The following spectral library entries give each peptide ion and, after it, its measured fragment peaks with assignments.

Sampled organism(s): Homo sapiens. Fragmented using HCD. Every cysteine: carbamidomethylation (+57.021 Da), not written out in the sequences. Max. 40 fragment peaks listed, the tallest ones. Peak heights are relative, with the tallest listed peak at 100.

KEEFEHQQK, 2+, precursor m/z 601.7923
m/z 110.0720 (17.32) = imm. H
m/z 129.1022 (100.00) = y1-H2O
m/z 130.0866 (15.25) = y1-NH3
m/z 147.1130 (16.97) = y1
m/z 240.1338 (39.44) = b2-H2O
m/z 241.1181 (10.48) = b2-NH3
m/z 257.1601 (14.51) = y2-H2O
m/z 258.1441 (35.34) = b2
m/z 266.1241 (15.17) = internal HQ
m/z 275.1714 (10.12) = y2
m/z 369.1758 (5.75) = b3-H2O
m/z 385.2191 (26.27) = y3-H2O
m/z 386.2025 (20.76) = y3-NH3
m/z 387.1885 (5.60) = b3
m/z 395.1667 (6.01) = internal EHQ
m/z 403.2305 (13.27) = y3
m/z 456.1953 (6.11) = b7-NH3++
m/z 464.7130 (13.89) = b7++
m/z 473.2235 (16.85) = y7++
m/z 528.7411 (17.60) = b8++
m/z 537.7487 (10.10) = y8++
m/z 540.2872 (39.40) = y4
m/z 584.7659 (6.18)
m/z 592.7913 (14.87) = precursor-H2O++
m/z 593.2801 (47.43) = precursor-NH3++
m/z 669.3326 (20.28) = y5
m/z 671.2767 (12.01)
m/z 672.2664 (13.23)
m/z 782.3297 (11.69)
m/z 783.3425 (6.21) = b6-NH3
m/z 800.3468 (25.32) = b6
m/z 816.3940 (26.96) = y6
m/z 911.3769 (10.29) = b7-NH3
m/z 927.4310 (12.15) = y7-H2O
m/z 928.4083 (35.22) = b7
m/z 945.4429 (41.87) = y7
m/z 1039.4636 (11.84) = b8-NH3
m/z 1056.4858 (19.29) = b8
m/z 1057.4614 (21.31) = y8-NH3
m/z 1074.4875 (48.17) = y8
Match confidence: confident, 99%

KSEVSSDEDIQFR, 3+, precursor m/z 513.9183
m/z 129.1029 (23.94)
m/z 136.0764 (6.19)
m/z 175.1195 (15.61) = y1
m/z 185.1653 (11.30)
m/z 186.1242 (14.09)
m/z 199.1811 (6.29)
m/z 201.1240 (6.47)
m/z 214.1196 (7.50)
m/z 217.0825 (5.28) = internal SE
m/z 242.1504 (6.43) = internal IQ
m/z 245.0776 (14.77) = internal DE
m/z 322.1879 (37.70) = y2
m/z 345.1782 (4.74) = b3
m/z 398.7092 (7.56)
m/z 433.2253 (6.94) = y3-NH3
m/z 444.2448 (25.81) = b4
m/z 450.2473 (100.00) = y3
m/z 491.9382 (5.39)
m/z 504.2435 (6.67) = internal DIQF
m/z 505.7569 (5.29)
m/z 507.9242 (6.32)
m/z 531.2805 (15.12) = b5
m/z 534.1660 (4.20)
m/z 563.3318 (41.24) = y4
m/z 600.2985 (4.53) = b6-H2O
m/z 618.3102 (5.84) = b6
m/z 646.3304 (4.50)
m/z 656.3148 (9.98)
m/z 662.8230 (13.12)
m/z 664.3170 (4.99)
m/z 678.3597 (53.42) = y5
m/z 700.3925 (4.50)
m/z 705.3606 (5.98)
m/z 733.3362 (38.23) = b7
m/z 740.3691 (15.80)
m/z 766.3649 (4.19)
m/z 807.3991 (7.29) = y6
m/z 862.3758 (14.61) = b8
m/z 977.4061 (63.77) = b9
m/z 1247.4586 (4.49)
Match confidence: confident, 99%